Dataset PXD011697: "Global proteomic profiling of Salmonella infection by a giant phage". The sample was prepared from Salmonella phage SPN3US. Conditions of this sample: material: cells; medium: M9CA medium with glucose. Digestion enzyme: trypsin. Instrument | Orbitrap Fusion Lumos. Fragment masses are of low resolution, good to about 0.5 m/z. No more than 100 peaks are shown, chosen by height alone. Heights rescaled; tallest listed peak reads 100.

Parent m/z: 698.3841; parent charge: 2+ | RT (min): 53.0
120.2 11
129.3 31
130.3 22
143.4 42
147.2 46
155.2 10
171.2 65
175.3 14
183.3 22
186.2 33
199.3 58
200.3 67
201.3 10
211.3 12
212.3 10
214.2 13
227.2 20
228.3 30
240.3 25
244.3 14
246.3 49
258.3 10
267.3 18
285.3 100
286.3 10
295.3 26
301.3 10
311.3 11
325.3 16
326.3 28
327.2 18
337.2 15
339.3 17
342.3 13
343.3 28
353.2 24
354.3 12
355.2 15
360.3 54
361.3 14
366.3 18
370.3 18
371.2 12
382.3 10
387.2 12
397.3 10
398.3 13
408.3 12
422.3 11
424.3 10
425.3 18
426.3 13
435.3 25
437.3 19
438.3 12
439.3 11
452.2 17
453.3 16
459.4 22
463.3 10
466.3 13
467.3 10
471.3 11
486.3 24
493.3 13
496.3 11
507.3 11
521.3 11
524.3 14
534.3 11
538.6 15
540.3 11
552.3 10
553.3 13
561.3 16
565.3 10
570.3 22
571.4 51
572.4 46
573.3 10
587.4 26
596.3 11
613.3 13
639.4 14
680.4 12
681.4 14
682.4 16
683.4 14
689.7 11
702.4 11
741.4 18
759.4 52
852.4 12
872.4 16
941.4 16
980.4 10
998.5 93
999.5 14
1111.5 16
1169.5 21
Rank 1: VANLGS(-h2o)LGDQVNVK 90%
Monoisotopic mass: 1394.7518 Da
Precursor mass error: +1.3 ppm
Residues the ladder does not order: V1-A2
Peak assignments:
147.2	y1
246.3	y2
360.3	y3
459.4	y4
587.4	y5
702.4	y6
759.4	y7
471.3	y9 2+
998.5	y10
171.2	b2
285.3	b3
398.3	b4
524.3	b6
228.3	y2-H2O
342.3	y3-H2O
343.3	y3-NH3
267.3	b3-H2O
507.3	b6-NH3
370.3	a4
689.7	precursor-H2O 2+
361.3	y3 13C
999.5	y10 13C